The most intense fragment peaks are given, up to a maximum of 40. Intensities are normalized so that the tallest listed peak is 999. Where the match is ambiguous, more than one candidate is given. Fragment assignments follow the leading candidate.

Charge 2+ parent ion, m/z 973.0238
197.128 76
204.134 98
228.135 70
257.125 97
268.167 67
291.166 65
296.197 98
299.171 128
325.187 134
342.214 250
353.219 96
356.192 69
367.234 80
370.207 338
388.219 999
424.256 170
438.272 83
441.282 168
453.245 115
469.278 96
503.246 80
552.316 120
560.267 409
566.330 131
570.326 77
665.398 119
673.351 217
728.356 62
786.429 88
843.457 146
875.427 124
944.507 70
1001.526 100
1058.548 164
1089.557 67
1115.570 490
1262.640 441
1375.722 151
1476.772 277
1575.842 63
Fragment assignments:
y4	388.219
y13	1115.570
y14	1262.640
y6	560.267
b5	370.207
y16	1476.772
a5	342.214
y7	673.351
a6	441.282
y12	1058.548
y15	1375.722
y9	843.457
b4	299.171
b7-H2O	552.316
b8-H2O	665.398
y2	204.134
b6	469.278
y8	786.429
y5	503.246
b7	570.326
int GLG	228.135
y3	291.166
y17	1575.842
Likeliest peptide: AGLGAVTLFGGGTGLIGDPSGK (confident)
Theoretical neutral mass: 1944.0316 Da
Precursor error: +0.7 ppm
Backbone bonds with an ion: 15 of 21
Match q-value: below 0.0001
Source protein: Tyrosine--tRNA ligase (tyrS, Q0RCE1)
Location: 63-84

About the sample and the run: Organism(s): Frankia alni ACN14a. Sample conditions: strain: ACN14a. The sample was digested using trypsin. Instrument of acquisition: Q Exactive.